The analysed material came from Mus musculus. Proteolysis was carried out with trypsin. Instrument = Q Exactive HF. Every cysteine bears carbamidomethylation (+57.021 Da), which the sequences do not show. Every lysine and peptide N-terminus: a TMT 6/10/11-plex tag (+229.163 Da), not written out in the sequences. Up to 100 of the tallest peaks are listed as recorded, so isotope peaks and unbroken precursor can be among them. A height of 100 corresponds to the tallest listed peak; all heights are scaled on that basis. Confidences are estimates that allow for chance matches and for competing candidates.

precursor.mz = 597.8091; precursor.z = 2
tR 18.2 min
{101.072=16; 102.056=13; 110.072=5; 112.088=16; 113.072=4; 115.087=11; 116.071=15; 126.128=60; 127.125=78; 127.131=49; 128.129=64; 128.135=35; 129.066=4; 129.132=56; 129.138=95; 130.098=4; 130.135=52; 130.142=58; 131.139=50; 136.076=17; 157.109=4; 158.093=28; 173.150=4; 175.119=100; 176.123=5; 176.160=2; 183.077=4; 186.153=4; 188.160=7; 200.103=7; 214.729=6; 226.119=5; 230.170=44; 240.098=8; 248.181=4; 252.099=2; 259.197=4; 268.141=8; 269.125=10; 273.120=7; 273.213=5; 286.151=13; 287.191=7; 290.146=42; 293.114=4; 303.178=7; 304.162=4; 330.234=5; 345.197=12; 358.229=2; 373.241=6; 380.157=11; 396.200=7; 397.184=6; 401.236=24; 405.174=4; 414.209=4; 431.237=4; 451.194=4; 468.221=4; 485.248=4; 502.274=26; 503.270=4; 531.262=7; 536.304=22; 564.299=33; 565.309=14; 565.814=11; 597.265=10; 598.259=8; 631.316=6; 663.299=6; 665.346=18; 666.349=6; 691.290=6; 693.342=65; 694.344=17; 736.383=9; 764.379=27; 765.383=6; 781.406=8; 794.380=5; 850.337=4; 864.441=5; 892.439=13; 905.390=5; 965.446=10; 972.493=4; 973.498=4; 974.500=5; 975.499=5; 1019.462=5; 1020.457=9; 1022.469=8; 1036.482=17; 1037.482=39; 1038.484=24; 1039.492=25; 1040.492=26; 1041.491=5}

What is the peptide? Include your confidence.
- GNYEAQQR (prob. 0.99)

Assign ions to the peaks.
175.119 y1 +R, 303.178 y2 +Q, 431.237 y3 +Q, 502.274 y4 +A, 631.316 y5 +E, 794.380 y6 +Y, 287.191 b1 +G, 401.236 b2 +N, 564.299 b3 +Y, 693.342 b4 +E, 764.379 b5 +A, 892.439 b6 +Q, 157.109 y1-H2O, 158.093 y1-NH3, 286.151 y2-NH3, 414.209 y3-NH3, 485.248 y4-NH3, 259.197 a1, 373.241 a2, 536.304 a3, 665.346 a4, 736.383 a5, 864.441 a6, 200.103 internal-AQ, 293.114 internal-YE, 101.072 immonium Q, 102.056 immonium E, 112.088 immonium R-NH3, 136.076 immonium Y, 230.170 whole tag, 126.128 reporter, 127.125 reporter, 127.131 reporter, 128.129 reporter, 128.135 reporter, 129.132 reporter, 129.138 reporter, 130.135 reporter, 130.142 reporter, 131.139 reporter, 176.123 y1 isotope, 666.349 a4 isotope, 694.344 b4 isotope, 765.383 b5 isotope